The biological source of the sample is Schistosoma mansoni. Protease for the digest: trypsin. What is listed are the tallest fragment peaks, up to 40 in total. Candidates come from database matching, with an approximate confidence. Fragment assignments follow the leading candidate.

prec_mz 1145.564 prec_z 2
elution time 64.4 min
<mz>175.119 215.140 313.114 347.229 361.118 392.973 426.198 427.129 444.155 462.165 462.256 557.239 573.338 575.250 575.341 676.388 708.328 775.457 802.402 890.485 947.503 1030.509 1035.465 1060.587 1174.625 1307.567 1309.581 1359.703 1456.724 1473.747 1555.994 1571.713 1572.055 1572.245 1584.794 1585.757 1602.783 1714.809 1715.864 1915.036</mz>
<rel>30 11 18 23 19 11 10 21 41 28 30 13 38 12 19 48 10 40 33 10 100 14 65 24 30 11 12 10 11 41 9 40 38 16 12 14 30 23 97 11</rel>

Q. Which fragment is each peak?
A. 215.140 (int. TI), 347.229 (y3), 361.118 (b3), 444.155 (b4-18), 462.165 (b4), 462.256 (y4), 557.239 (b5-18), 575.250 (b5), 575.341 (y5), 676.388 (y6), 775.457 (y7), 890.485 (y8), 947.503 (y9), 1060.587 (y10), 1174.625 (y11), 1359.703 (y13), 1456.724 (y14-17), 1473.747 (y14), 1584.794 (y15-18), 1585.757 (y15-17), 1602.783 (y15)

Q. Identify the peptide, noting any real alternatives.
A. {"MNDTILENGQNIGDVTLDSIK": "very high"}